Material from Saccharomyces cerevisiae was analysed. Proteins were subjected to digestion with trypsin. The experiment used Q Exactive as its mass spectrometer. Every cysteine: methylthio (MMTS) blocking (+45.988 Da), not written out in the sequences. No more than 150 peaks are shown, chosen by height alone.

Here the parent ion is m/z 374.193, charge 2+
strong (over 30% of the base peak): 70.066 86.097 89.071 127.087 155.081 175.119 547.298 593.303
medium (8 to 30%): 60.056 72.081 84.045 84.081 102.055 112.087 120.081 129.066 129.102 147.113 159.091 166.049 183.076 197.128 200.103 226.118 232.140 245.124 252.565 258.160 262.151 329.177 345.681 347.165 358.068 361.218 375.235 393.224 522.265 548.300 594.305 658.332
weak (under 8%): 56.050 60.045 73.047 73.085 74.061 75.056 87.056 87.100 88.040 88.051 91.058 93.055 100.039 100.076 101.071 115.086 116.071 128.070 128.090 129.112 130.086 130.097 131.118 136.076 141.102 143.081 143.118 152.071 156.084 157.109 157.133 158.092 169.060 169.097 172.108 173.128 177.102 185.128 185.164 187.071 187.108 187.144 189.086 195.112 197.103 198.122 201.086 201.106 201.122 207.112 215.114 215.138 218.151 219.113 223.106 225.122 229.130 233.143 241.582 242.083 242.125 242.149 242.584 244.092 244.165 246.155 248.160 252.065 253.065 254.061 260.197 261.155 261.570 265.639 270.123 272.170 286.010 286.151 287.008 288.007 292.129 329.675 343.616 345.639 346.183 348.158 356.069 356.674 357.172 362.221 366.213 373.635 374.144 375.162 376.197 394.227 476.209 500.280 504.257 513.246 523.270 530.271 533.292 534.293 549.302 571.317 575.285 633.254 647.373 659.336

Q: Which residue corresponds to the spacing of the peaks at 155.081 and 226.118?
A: The separation is 71.037, consistent with alanine (A) at residue mass 71.037.

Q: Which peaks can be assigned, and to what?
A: 175.119 y1, 246.155 y2, 393.224 y3, 522.265 y4, 593.303 y5, 345.681 y6++, 155.081 b2, 226.118 b3, 157.109 y1-H2O, 158.092 y1-NH3, 229.130 y2-NH3, 376.197 y3-NH3, 504.257 y4-H2O, 127.087 a2, 198.122 a3, 70.066 imm(P), 84.045 imm(E-H2O), 102.055 imm(E), 112.087 imm(R-NH3), 120.081 imm(F), 129.112 imm(R), 128.090 a2 13C, 156.084 b2 13C, 346.183 y6++ 13C, 394.227 y3 13C, 523.270 y4 13C, 594.305 y5 13C

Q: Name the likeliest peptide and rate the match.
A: GPAEFAR (prob. 99%)

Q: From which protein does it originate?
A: Pyruvate carboxylase 1 (PYC1, P11154), residues 543 to 549.

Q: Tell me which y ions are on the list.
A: y1, y2, y3, y4, y5 and y6.

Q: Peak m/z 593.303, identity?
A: The ion y5 accounts for m/z 593.303: the last 5 residues (AEFAR), charge 1+.